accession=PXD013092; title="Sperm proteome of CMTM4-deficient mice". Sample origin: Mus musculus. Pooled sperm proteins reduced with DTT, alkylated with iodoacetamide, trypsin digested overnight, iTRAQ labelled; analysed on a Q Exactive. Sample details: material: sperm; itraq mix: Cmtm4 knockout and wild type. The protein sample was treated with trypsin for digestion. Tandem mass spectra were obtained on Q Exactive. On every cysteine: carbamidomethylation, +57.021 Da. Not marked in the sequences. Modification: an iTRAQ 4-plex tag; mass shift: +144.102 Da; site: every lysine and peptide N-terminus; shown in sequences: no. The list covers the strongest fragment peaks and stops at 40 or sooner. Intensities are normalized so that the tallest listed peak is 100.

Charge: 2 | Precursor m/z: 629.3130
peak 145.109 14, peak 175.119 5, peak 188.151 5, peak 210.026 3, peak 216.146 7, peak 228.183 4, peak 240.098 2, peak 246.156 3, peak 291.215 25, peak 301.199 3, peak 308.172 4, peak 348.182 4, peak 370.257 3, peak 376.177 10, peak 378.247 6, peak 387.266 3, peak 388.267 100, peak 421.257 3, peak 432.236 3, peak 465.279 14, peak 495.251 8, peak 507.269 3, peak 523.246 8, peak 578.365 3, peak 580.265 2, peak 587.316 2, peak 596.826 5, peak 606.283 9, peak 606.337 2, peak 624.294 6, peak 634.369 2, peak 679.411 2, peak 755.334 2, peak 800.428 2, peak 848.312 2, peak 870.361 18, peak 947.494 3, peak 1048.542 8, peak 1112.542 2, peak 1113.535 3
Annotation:
mz,ion
291.215,y1
388.267,y2
216.146,b1
376.177,b2
523.246,b3
624.294,b4
755.334,b5
870.361,b6
370.257,y2-H2O
606.283,b4-H2O
188.151,a1
348.182,a2
495.251,a3
145.109,cleaved tag
Sequence: ACFTMDPK
Match confidence: 99%
Modifications: only the fixed ones | Precursor mass error: -1.8 ppm | Matched intensity: 70% | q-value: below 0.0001 | Species: Mus musculus | Neutral mass: 1256.611 Da | Order not fixed by the main ion series: none